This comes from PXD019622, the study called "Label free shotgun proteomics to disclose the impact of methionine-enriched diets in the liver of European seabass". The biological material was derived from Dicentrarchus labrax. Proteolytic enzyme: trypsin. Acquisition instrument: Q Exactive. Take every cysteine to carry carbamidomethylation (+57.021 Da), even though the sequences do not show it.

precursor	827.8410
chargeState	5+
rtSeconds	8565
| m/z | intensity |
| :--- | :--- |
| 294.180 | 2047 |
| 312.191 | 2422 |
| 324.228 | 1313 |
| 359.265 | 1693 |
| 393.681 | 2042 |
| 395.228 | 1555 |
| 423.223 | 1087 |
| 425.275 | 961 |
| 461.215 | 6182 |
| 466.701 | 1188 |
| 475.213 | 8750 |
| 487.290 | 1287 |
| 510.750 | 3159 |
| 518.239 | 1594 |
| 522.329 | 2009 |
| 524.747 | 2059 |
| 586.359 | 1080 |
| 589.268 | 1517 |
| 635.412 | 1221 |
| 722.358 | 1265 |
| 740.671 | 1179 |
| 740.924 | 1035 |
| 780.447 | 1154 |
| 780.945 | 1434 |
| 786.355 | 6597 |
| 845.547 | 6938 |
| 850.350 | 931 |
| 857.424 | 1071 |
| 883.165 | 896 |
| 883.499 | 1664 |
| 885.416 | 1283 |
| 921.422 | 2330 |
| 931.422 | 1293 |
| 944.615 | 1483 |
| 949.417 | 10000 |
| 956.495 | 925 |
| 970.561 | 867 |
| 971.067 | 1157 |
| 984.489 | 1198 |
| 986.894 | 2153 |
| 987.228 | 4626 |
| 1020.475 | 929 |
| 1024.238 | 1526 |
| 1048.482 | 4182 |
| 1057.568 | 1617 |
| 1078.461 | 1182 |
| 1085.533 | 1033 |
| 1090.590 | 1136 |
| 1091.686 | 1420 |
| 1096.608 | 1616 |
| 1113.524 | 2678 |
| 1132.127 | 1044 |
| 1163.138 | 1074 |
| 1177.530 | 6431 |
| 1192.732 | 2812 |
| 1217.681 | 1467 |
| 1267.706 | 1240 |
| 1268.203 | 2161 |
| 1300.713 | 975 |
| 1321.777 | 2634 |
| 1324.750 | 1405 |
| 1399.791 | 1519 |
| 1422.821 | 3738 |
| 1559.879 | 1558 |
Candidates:
#1 VM[Oxidation]DRPGNYVEPTIITGLAHDAPIVHTETFVPILYVLK, probability 99%
Modified residues: oxidation on M2; Chemical formula: C191H300N46O54S; Calculated monoisotopic mass: 4134.1864 Da; Precursor error: -4.3 ppm; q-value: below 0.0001; Residues whose order the peaks leave open: V1-R4, P5-N7, P11-I13, T15-L17, H19-D20, A21-V24, P31-I32, V35-K37
Assigned peaks: internal PTI-H2O = 294.180, internal PTI = 312.191, internal PIL = 324.228, y3 = 359.265, b7²⁺ = 393.681, internal PTII = 425.275, b8-NH3²⁺ = 466.701, b8²⁺ = 475.213, internal PILY = 487.290, b4 = 518.239, y4 = 522.329, b9²⁺ = 524.747, internal PILYV = 586.359, b10²⁺ = 589.268, y5 = 635.412, b7-CH4SO = 722.358, y13²⁺ = 780.447, y13²⁺ iso1 = 780.945, b7 = 786.355, y7 = 845.547, y24³⁺ = 883.165, y24³⁺ iso1 = 883.499, b8-CH4SO = 885.416, a8 = 921.422, y8 = 944.615, b8 = 949.417, y17²⁺ = 970.561, y17²⁺ iso1 = 971.067, b9-CH4SO = 984.489, y27³⁺ = 986.894, y27³⁺ iso1 = 987.228, b9 = 1048.482, y9 = 1091.686, y19²⁺ = 1096.608, b10-CH4SO = 1113.524, y20²⁺ = 1132.127, b10 = 1177.530, y10 = 1192.732, y23²⁺ = 1267.706, y23²⁺ iso1 = 1268.203, y11 = 1321.777, y12 = 1422.821, y13 = 1559.879